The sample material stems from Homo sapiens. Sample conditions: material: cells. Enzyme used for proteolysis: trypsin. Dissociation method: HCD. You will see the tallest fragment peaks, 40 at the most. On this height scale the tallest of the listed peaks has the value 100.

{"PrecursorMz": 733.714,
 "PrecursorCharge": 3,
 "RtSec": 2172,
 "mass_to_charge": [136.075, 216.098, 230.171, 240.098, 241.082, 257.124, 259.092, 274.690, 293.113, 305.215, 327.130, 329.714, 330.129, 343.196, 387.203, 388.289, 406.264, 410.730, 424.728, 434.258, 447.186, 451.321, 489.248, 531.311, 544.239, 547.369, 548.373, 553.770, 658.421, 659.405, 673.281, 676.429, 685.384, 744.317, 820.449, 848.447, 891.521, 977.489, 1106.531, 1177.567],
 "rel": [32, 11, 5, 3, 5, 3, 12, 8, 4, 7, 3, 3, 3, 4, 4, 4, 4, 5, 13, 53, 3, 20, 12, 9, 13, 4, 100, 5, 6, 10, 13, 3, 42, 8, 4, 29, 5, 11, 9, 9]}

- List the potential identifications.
  (+304.21)-EPPGYEEAMSQQPK(+304.21) 99%

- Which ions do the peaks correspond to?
  548.373 [y(2)], 434.258 [b(1)], 685.384 [b(4)], 136.075 [imm. Y], 848.447 [b(5)], 451.321 [y(1)], 673.281 [int. PPGYEE], 544.239 [int. PPGYE], 259.092 [int. EE], 977.489 [b(6)], 216.098 [int. SQ], 659.405 [y(3)-NH3], 531.311 [b(2)], 1177.567 [b(8)], 1106.531 [b(7)], 274.690 [y(2)++], 305.215 [tag ion], 658.421 [y(3)-H2O], 241.082 [int. EE-H2O], 891.521 [y(5)], 293.113 [int. YE], 406.264 [a(1)], 820.449 [a(5)], 330.129 [int. EEA], 447.186 [int. PGYE], 676.429 [y(3)], 257.124 [int. QQ]

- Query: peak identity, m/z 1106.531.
  The peak at m/z 1106.531 comes from b(7), that is, the first 7 residues (EPPGYEE), charge 1+.